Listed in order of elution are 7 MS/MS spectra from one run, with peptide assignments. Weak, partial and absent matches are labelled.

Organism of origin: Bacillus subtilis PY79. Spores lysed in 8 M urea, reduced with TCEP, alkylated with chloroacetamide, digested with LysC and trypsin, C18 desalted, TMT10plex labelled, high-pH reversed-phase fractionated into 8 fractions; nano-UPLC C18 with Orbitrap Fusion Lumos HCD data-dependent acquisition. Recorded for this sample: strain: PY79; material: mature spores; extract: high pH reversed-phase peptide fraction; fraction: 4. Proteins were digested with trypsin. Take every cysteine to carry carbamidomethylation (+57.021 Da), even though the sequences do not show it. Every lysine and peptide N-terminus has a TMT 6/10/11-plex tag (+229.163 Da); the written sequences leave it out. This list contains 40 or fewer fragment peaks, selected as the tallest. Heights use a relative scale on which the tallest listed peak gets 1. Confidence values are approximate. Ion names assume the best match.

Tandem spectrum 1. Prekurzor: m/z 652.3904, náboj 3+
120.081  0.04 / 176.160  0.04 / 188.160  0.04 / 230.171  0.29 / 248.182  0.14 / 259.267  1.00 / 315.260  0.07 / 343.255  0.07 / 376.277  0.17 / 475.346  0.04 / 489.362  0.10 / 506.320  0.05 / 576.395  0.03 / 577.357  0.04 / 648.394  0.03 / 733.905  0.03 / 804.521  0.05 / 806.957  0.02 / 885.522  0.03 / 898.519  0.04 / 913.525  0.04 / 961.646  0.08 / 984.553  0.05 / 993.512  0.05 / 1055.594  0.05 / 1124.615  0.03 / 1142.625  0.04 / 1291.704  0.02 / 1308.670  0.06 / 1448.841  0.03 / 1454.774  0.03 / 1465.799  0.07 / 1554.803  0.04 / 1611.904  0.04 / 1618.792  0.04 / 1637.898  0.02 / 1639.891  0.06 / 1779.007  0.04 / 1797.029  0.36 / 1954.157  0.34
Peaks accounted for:
376.277 y1 +K
489.362 y2 +I
961.646 y4 +KD
1448.841 y9
1611.904 y10 +Y
343.255 b1 +L
506.320 b2 +Y
577.357 b3 +A
648.394 b4 +A
993.512 b7 +TED
1465.799 b9 +KD
315.260 a1
1954.157 prec
230.171 whole tag
Potential peptides:
1. LYAATEDKDIK at M+1	99%
Explained intensity: 37%
Species: Bacillus subtilis
Neutral mass: 1954.149 Da (M+1 peak)
Residues whose order the peaks leave open: T5-D7, K8-D9

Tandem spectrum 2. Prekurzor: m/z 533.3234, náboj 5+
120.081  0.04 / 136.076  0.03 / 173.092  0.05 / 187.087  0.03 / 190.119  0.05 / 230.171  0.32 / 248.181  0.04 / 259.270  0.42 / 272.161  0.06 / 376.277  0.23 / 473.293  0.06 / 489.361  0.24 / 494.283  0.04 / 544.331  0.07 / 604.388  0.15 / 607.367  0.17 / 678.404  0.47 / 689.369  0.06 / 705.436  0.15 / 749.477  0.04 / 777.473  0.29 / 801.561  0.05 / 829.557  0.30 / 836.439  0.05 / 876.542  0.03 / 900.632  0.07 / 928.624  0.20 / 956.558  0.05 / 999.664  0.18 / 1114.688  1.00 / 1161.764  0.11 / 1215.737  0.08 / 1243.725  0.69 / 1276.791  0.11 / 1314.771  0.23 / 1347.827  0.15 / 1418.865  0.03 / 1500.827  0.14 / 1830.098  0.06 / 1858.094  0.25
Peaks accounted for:
376.277 y1 +K
489.361 y2 +L
604.388 y3 +D
705.436 y4 +T
1161.764 y6 +KV
1276.791 y7 +D
1347.827 y8 +A
1418.865 y9 +A
829.557 b3 +KLE
928.624 b4 +V
999.664 b5 +A
1114.688 b6 +D
1243.725 b7 +E
1314.771 b8 +A
1500.827 b10 +AD
1858.094 b11 +K
801.561 a3
900.632 a4
1215.737 a7
1830.098 a11
473.293 internal DK
544.331 internal ADK
230.171 whole tag
Potential peptides:
1. KLEVADEAADKVTDLK at M+1	99%
Explained intensity: 72%
Species: Bacillus subtilis
Neutral mass: 2661.581 Da (M+1 peak)
Residues whose order the peaks leave open: K1-E3

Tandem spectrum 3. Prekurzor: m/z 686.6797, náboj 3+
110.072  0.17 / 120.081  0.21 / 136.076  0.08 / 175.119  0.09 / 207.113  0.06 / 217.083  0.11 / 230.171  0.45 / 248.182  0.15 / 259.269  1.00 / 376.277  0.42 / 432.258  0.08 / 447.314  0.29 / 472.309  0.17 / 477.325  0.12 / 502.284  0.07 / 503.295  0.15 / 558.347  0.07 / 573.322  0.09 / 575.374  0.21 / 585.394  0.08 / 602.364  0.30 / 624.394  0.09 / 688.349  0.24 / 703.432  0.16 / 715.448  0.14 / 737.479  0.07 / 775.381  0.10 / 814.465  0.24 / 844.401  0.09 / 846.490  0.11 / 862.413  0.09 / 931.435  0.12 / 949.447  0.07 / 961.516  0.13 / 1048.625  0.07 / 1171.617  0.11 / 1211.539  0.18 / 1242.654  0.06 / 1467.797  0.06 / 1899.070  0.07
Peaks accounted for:
175.119 y1 +R
432.258 y4 +SGL
503.295 y5 +A
602.364 y6 +V
715.448 y7 +I
846.490 y8 +M
961.516 y9 +D
502.284 b3 +SQG
573.322 b4 +A
688.349 b5 +D
775.381 b6 +S
862.413 b7 +S
949.447 b8 +S
1211.539 b10 +FD
844.401 b7-18
931.435 b8-18
120.081 imm. F
230.171 whole tag
Potential peptides:
1. SQGADSSSFDMIVASGLR at M+1	99%
Explained intensity: 41%
Species: Bacillus subtilis
Neutral mass: 2057.017 Da (M+1 peak)
Residues whose order the peaks leave open: S1-G3, S15-L17

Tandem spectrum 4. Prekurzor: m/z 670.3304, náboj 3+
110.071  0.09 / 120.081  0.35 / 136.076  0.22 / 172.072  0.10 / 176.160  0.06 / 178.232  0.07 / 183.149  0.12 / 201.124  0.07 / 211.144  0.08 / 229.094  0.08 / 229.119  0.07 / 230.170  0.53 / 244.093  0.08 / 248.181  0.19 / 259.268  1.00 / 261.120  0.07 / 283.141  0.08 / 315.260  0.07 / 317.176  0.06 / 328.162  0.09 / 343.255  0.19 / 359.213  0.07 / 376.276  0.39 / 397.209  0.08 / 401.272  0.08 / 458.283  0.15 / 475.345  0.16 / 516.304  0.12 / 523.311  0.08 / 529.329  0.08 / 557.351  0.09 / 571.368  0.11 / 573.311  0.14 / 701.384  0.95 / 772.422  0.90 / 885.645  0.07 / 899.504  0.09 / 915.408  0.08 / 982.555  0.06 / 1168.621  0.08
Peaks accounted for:
261.120 y2 +NQ
343.255 b1 +L
529.329 b2 +W
701.384 b4 +GD
772.422 b5 +A
982.555 b7 +PL
1168.621 b9 +AD
244.093 y2-17
315.260 a1
397.209 internal DAPL
120.081 imm. F
230.170 whole tag
Potential peptides:
1. LWGDAPLADLDFGM(ox)NQ at M+1	90%
Explained intensity: 46%
Species: Bacillus subtilis
Neutral mass: 2007.969 Da (M+1 peak)
Residues whose order the peaks leave open: G3-D4, P6-L7, A8-D9, L10-M14, N15-Q16

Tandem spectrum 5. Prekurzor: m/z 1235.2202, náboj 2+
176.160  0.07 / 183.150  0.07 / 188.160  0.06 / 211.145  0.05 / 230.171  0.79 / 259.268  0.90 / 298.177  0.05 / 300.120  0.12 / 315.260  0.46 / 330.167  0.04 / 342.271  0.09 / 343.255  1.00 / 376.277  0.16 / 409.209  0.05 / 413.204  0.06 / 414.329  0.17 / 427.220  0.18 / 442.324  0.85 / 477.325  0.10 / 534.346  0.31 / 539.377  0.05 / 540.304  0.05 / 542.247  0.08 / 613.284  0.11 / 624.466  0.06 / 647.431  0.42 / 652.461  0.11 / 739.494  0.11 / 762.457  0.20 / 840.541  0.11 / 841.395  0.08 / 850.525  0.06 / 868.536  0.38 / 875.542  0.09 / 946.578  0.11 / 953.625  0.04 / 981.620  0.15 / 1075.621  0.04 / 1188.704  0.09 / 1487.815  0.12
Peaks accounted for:
376.277 y1 +K
477.325 y2 +T
534.346 y3 +G
647.431 y4 +I
762.457 y5 +D
875.542 y6 +I
946.578 y7 +A
1075.621 y8 +E
1188.704 y9 +L
1487.815 y12 +PSD
343.255 b1 +I
442.324 b2 +V
539.377 b3 +P
652.461 b4 +I
739.494 b5 +S
868.536 b6 +E
981.620 b7 +I
850.525 b6-18
315.260 a1
414.329 a2
624.466 a4
840.541 a6
953.625 a7
183.150 internal PI-28
211.145 internal PI
298.177 internal PIS
300.120 internal PSD
330.167 internal ISE
413.204 internal IPSD
427.220 internal PISE
540.304 internal PISEI
542.247 internal PSDLE
613.284 internal PSDLEA
230.171 whole tag
Potential peptides:
1. IVPISEIPSDLEAIDIGTK at M+1	99%
Explained intensity: 84%
Species: Bacillus subtilis
Neutral mass: 2468.426 Da (M+1 peak)
Residues whose order the peaks leave open: P8-D10

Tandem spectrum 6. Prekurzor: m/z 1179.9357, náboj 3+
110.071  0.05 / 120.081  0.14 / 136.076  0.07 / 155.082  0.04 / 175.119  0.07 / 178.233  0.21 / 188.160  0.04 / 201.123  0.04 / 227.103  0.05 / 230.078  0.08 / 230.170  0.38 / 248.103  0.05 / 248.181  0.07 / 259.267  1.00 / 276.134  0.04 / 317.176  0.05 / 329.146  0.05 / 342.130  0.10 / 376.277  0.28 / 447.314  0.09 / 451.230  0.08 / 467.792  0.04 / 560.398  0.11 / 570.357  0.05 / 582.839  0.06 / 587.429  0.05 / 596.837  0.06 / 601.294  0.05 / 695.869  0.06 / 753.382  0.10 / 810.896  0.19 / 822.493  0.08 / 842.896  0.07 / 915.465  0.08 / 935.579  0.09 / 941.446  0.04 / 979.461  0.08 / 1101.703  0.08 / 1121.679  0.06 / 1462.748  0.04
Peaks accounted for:
376.277 y1 +K
447.314 y2 +A
560.398 y3 +L
822.493 y5 +FD
935.579 y6 +L
1121.679 y8 +SV
587.429 b1 +K
467.792 b4^2 +AFE
596.837 b6^2 +EE
842.896 b10^2
120.081 imm. F
230.170 whole tag
Potential peptides:
1. KAFEEEM(ox)DDDFN(deam)TANAISVLFDLAK	40%
2. KAFEEEM(ox)DDDFNTAN(deam)AISVLFDLAK	30%
3. KAFEEEM(ox)DDDFNTANAISVLFDLAK at M+1	15%
Either deamidation, or the instrument picked a heavier isotope.
Species: Bacillus subtilis
Neutral mass: 3536.785 Da

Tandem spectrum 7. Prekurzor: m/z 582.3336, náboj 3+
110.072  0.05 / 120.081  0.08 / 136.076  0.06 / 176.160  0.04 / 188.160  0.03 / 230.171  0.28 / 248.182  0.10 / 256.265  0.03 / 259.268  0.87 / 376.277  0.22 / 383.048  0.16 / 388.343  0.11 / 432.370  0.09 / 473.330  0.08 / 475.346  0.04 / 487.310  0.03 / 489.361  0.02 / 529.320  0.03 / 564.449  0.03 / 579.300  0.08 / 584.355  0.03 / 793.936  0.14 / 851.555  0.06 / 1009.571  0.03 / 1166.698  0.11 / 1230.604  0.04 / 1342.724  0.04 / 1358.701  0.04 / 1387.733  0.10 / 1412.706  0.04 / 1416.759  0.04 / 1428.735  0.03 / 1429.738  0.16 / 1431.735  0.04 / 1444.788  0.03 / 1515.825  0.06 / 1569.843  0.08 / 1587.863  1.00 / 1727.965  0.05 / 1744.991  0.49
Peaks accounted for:
376.277 y1 +K
475.346 y2 +V
1166.698 y9
1444.788 y11 +YD
579.300 b3 +AYD
1744.991 prec
136.076 imm. Y
230.171 whole tag
Potential peptides:
1. AYDVSEAVALVK with a sodium ion in place of a proton (+21.982 Da); the site is not settled	30%
2. none of these	70%
Neutral mass: 1743.979 Da